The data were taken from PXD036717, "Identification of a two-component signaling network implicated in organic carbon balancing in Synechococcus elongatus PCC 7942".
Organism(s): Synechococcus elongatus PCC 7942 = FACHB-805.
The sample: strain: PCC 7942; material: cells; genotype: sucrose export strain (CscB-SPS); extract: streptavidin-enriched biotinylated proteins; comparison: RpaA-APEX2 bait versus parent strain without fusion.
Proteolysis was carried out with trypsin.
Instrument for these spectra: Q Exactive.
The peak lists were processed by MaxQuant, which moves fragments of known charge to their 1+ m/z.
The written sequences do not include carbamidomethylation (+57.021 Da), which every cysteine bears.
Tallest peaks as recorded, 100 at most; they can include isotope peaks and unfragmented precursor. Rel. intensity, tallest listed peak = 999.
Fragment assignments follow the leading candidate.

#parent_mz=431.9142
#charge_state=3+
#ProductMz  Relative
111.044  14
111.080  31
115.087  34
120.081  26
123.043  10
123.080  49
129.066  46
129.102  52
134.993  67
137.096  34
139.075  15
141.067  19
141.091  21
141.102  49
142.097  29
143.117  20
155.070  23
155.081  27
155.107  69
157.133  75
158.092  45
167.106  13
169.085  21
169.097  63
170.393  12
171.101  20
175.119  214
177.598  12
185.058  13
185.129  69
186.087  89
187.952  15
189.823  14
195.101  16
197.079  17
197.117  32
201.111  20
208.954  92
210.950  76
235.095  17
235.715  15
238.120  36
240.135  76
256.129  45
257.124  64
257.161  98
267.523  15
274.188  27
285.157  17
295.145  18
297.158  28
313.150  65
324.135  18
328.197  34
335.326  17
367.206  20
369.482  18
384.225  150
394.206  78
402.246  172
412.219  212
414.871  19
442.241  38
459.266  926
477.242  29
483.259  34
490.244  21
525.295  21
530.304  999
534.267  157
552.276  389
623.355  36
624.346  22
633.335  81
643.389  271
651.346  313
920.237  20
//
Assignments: 129.066 [internal AG], 141.102 [a2], 155.081 [internal PG], 157.133 [internal IA-CO], 158.092 [y1-NH3], 169.097 [b2], 175.119 [y1], 185.129 [internal IA], 186.087 [internal AGG], 238.120 [internal PGT-H2O], 240.135 [b3], 256.129 [internal PGT], 257.124 [internal AGGA], 257.161 [y2-NH3], 274.188 [y2], 285.157 [internal GGAV], 297.158 [internal AAPG], 313.150 [internal PGTG], 328.197 [y3-NH3], 394.206 [b5], 402.246 [y4], 412.219 [internal PGTGV], 442.241 [y5-NH3], 459.266 [y5], 477.242 [b6-H2O], 530.304 [y6], 534.267 [b7-H2O], 552.276 [b7], 623.355 [a8], 633.335 [b8-H2O], 643.389 [y7], 651.346 [b8]
Proposed sequence: PAAPGTGVIAGGAVR
Reliability: confident
PTMs: none
Elemental formula: C56H96N18O17
Cleavages seen: 10 of 14
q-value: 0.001
Protein's organism: Synechococcus elongatus
Measured neutral mass: 1292.721 Da
Order not shown by the fragments: P1-A2, P4-G5, T6-G7, G12-A13